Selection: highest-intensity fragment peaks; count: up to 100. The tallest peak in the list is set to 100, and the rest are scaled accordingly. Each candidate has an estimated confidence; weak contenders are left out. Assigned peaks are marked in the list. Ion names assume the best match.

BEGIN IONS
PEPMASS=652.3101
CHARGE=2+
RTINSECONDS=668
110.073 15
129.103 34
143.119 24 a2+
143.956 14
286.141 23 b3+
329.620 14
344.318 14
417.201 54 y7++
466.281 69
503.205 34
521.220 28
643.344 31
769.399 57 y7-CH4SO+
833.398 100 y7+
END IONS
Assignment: GLDANPQM(ox)QSAR
Confidence: 60%
Not ruled out: none found

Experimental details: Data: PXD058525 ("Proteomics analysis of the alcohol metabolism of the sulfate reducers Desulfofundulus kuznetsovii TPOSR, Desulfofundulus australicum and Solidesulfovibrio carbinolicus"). Sample details: material: cells; genotype: wild type; treatment: electron donor: methanol; dose: 20 mM; medium: sulfate basal medium with cobalt and vitamin B12; time: mid-exponential phase. Digestion of the proteins employed trypsin. The mass spectrometer used was Orbitrap Exploris 480, with HCD as the fragmentation method.